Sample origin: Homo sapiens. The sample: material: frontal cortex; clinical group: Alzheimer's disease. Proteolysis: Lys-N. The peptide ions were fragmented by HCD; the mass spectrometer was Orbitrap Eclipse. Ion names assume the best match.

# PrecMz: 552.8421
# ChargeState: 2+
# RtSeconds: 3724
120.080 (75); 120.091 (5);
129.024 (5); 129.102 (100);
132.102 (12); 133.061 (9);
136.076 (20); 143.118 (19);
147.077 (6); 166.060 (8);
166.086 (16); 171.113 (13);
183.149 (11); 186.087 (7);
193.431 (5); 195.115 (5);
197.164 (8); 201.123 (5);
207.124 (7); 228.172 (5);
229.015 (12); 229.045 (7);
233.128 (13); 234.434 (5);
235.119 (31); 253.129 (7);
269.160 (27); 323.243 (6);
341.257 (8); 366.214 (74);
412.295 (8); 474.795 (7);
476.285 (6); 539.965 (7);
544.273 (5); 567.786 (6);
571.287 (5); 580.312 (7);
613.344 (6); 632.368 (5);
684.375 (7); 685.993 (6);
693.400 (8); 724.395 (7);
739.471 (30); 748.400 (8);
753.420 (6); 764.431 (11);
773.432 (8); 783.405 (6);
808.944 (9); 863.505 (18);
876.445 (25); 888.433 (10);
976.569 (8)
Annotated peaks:
* 132.102 = y1
* 269.160 = y2
* 366.214 = y3
* 580.312 = y5
* 693.400 = y6
* 764.431 = y7
* 863.505 = y8
* 976.569 = y9
* 341.257 = b3
* 412.295 = b4
* 739.471 = b7
* 323.243 = b3-H2O
Call: KLVAIVDPHI
Confidence: 0.99
Modified residues: none | Explained intensity: 29% | Cleavages seen: 8 of 9 | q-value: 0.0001 | Precursor neutral mass: 1103.670 Da